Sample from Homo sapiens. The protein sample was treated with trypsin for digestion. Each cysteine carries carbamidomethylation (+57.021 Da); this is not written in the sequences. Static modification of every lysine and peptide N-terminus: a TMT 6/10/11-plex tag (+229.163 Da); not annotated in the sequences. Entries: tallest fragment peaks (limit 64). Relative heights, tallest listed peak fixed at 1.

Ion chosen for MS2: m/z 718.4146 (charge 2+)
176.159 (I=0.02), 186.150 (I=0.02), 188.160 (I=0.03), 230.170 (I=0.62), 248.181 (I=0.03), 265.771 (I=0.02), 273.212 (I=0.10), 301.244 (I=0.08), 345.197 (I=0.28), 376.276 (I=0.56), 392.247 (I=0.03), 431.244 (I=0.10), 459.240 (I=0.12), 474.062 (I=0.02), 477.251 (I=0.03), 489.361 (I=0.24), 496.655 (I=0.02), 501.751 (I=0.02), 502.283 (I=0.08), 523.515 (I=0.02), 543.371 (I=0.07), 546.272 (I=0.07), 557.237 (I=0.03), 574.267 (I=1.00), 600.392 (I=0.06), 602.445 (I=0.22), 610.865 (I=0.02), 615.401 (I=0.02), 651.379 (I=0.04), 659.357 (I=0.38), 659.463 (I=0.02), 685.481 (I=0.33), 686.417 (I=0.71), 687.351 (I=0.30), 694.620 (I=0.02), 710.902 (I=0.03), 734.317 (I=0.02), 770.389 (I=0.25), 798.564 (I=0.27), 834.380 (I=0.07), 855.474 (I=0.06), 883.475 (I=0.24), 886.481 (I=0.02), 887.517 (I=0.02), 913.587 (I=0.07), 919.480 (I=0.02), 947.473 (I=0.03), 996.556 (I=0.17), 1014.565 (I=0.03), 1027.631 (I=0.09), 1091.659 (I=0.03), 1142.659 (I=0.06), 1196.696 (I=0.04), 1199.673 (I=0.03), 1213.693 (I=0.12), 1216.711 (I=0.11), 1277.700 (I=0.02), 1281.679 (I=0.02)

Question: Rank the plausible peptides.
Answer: DNDIM[+15.9949]LIK
Reliability: 99%
Could also be: none in contention

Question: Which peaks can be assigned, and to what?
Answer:
cleaved tag: 230.170
b1: 345.197
y1: 376.276
a2: 431.244
b2: 459.240
y2: 489.361
a3: 546.272
b3-NH3: 557.237
b3: 574.267
y3: 602.445
a4: 659.357
y4-CH4SO: 685.481
parent-CH4SO++: 686.417
b4: 687.351
b5-CH4SO: 770.389
y5-CH4SO: 798.564
b5: 834.380
b6-CH4SO: 883.475
y6-CH4SO: 913.587
a6: 919.480
b6: 947.473
b7-CH4SO: 996.556
y7-CH4SO: 1027.631

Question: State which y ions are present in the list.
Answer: y1, y2 and y3.

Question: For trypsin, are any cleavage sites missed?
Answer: Zero missed sites.